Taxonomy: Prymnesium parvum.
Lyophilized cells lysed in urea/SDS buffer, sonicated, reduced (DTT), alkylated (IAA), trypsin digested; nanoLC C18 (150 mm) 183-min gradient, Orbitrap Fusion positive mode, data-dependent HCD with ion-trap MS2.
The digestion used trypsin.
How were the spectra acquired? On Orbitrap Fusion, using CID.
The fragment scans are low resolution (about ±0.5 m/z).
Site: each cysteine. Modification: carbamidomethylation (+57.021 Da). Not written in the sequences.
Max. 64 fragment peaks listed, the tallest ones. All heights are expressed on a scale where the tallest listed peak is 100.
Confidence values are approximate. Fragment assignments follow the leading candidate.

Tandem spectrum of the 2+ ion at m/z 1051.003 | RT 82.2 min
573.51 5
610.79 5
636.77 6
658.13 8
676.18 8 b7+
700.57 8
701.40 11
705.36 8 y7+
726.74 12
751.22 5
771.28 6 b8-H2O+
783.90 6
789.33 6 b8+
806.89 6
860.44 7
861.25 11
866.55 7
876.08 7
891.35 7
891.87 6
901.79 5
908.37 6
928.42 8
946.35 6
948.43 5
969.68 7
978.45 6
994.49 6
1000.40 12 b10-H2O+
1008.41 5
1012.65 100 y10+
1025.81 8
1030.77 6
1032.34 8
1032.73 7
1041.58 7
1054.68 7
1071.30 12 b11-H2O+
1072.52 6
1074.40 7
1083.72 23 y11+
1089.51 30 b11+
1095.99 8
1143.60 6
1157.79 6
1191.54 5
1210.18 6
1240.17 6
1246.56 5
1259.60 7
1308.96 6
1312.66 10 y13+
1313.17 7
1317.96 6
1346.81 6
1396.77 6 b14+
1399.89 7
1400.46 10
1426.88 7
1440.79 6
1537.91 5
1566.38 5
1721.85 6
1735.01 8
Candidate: EVGGM(ox)DALNDAPPLAVSDVSK - 90%
PTMs: oxidation on M5 | Formula: C88H145N23O34S | Matched intensity: 38% | Protein match: E1 ubiquitin-activating enzyme (AB1Y20_007179, A0AB34IWQ4) | Location: 218-238 | Protein's organism: Prymnesium parvum | Residues the ladder does not order: E1-A7, N9-D10, P12-L14, A15-K21